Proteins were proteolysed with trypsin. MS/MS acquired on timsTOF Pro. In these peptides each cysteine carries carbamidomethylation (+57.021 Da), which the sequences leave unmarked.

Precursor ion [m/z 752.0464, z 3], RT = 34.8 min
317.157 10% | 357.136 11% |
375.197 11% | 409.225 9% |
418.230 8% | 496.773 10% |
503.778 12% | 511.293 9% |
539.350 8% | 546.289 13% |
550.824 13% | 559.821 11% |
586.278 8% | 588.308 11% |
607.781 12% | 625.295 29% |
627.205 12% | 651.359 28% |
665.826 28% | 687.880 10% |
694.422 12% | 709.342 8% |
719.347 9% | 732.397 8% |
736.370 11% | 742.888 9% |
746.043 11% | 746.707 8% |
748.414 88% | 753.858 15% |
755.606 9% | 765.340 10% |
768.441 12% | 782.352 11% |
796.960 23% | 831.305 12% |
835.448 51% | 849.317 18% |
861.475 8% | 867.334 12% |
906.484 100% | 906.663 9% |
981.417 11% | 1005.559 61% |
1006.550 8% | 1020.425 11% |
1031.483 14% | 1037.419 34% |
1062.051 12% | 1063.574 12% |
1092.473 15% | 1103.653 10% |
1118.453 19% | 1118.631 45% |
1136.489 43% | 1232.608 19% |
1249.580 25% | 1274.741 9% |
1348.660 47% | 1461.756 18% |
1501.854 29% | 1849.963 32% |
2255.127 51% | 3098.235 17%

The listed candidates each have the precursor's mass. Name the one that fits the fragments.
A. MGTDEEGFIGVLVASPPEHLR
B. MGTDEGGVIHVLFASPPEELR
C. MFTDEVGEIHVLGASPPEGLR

Option A. Number of matched b and y ions: 16 for A, 3 for B and 1 for C.

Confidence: 99%
Assigned peaks:
- y7-H2O 2+, 409.225
- y7 2+, 418.230
- y10-H2O 2+, 550.824
- y10 2+, 559.821
- y5, 651.359
- y13 2+, 694.422
- precursor-H2O 3+, 746.043
- y6, 748.414
- y7, 835.448
- b8-H2O, 849.317
- b8, 867.334
- y8, 906.484
- y9, 1005.559
- b20-H2O 2+, 1031.483
- b10, 1037.419
- y20 2+, 1062.051
- y10, 1118.631
- b11, 1136.489
- b12, 1249.580
- y12, 1274.741
- b13, 1348.660
- y17, 1849.963